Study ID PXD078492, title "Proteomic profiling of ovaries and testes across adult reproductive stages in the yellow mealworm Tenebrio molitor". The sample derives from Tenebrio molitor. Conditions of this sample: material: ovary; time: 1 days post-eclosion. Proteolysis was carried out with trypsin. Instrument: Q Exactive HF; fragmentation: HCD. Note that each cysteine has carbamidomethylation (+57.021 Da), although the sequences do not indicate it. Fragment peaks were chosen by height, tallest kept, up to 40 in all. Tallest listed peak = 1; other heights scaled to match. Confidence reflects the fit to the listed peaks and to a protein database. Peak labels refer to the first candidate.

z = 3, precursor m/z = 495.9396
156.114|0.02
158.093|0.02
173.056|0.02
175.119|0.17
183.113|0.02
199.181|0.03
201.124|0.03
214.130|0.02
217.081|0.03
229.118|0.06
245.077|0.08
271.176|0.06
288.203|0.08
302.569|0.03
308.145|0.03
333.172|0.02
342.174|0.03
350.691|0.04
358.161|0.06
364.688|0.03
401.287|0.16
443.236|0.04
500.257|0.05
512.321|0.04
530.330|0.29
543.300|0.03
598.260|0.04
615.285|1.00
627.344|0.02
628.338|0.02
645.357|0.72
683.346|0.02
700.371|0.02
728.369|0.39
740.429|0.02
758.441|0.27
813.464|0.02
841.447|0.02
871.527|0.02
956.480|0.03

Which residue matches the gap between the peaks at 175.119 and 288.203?
The gap is 113.084, which matches leucine or isoleucine (L/I), residue mass 113.084.

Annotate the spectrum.
175.119 is y1 +R, 288.203 is y2 +L, 401.287 is y3 +I, 530.330 is y4 +E, 645.357 is y5 +D, 758.441 is y6 +L, 871.527 is y7 +I, 214.130 is b2 +GR, 158.093 is b3^2+ +T, 443.236 is b4 +Q, 500.257 is b5 +G, 615.285 is b6 +D, 308.145 is b6^2+, 728.369 is b7 +I, 364.688 is b7^2+, 841.447 is b8 +L, 956.480 is b9 +D, 271.176 is y2-NH3, 512.321 is y4-H2O, 627.344 is y5-H2O, 740.429 is y6-H2O, 598.260 is b6-NH3, 700.371 is a7, 173.056 is int GD, 201.124 is int DI-CO, 217.081 is int DE-CO, 229.118 is int DI, 245.077 is int DE, 358.161 is int LDE

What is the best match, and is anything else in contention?
GRTQGDILDEILR
Match confidence: 0.99
Other contenders: none found

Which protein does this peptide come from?
56 kDa early-staged encapsulation-inducing protein (enp-2, Q9Y1W6), residues 106 to 118 (not unique: other genes encoding it, 1).

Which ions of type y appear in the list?
y1, y2, y3, y4, y5, y6 and y7.